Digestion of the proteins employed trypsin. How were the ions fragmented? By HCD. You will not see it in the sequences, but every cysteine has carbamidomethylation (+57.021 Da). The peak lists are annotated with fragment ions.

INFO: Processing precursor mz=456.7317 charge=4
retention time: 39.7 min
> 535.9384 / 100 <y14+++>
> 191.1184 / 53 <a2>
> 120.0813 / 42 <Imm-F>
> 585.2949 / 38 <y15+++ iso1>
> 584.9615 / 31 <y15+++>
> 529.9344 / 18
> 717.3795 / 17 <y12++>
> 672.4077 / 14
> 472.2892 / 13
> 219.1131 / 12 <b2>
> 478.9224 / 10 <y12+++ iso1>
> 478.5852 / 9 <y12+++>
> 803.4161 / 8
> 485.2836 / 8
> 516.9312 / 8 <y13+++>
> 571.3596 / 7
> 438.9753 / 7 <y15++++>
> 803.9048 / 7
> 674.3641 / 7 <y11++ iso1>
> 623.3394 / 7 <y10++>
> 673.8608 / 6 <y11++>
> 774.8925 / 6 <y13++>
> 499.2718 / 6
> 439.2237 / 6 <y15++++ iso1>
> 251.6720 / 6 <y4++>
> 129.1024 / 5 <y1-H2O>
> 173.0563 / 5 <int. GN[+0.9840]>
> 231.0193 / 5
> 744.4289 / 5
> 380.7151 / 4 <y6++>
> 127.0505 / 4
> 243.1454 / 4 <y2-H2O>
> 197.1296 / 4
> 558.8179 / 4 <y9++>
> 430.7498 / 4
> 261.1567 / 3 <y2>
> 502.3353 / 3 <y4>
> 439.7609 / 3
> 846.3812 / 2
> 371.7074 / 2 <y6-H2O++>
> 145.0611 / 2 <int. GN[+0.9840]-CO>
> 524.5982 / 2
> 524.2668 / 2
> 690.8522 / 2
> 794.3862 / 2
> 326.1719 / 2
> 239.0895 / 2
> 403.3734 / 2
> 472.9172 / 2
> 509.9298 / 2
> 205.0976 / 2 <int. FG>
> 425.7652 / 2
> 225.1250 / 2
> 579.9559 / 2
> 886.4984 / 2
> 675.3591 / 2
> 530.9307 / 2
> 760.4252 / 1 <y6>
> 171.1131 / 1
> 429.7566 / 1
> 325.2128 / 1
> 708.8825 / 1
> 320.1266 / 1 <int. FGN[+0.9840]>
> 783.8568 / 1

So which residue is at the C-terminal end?
Lysine, i.e. K.

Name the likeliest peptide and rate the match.
1. AFGN[+0.9840]STEKLDEELKNK 0.99